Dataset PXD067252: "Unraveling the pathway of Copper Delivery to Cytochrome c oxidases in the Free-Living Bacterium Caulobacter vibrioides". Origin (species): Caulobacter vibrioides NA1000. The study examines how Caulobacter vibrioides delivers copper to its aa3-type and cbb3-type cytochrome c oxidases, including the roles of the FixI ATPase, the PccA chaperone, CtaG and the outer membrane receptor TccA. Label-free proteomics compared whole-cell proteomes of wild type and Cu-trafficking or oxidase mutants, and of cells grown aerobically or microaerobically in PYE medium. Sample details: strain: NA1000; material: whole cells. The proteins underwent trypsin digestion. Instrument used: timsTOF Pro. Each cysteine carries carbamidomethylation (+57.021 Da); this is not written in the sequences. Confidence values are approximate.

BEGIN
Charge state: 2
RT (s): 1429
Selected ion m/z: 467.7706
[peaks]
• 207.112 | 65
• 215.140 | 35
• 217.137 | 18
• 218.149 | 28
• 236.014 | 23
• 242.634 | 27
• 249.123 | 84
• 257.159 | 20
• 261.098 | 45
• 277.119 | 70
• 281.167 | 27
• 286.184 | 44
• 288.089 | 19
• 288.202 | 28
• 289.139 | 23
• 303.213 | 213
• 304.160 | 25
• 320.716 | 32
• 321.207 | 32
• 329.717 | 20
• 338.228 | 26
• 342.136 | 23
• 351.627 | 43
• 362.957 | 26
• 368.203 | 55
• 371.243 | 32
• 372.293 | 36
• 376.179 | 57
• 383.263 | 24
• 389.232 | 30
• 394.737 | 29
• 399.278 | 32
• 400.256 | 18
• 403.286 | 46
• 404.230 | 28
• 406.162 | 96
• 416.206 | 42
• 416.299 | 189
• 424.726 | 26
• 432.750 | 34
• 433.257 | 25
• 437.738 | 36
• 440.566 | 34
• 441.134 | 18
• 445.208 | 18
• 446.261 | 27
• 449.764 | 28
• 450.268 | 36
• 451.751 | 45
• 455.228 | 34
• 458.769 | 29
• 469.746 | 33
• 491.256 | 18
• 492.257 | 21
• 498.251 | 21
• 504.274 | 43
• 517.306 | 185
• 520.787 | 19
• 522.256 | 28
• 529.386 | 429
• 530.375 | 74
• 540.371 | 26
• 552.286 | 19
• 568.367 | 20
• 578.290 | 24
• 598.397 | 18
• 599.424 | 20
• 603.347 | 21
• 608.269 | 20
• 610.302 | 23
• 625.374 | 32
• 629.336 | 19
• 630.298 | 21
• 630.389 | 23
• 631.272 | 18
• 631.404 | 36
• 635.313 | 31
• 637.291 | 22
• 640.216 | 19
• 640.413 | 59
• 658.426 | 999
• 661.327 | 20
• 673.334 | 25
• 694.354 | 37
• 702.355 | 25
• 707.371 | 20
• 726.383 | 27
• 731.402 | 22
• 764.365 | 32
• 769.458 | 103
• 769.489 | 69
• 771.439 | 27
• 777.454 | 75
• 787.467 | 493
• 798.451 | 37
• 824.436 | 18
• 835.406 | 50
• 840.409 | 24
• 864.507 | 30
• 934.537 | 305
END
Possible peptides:
1) FEELIRK [0.98]
PTMs: none
Molecular formula: C43H71N11O12
Calculated monoisotopic mass: 933.5284 Da
Precursor error: -1.8 ppm
Explained intensity: 53%
Protein: site-specific DNA-methyltransferase (adenine-specific) (CCNA_00656, A0A0H3C6A9)
Location: 157-163
Neutral mass: 933.527 Da
Termini: one end was not made by the enzyme
Order not fixed by the main ion series: R6-K7
Fragment ions: 658.43 = y5 | 787.47 = y6 | 529.39 = y4 | 934.54 = p | 303.21 = y2 | 416.30 = y3 | 769.46 = y6-H2O | 406.16 = b3 | 249.12 = a2 | 277.12 = b2 | 640.41 = y5-H2O | 321.21 = y5-NH3 2+ | 458.77 = p-H2O 2+ | 329.72 = y5 2+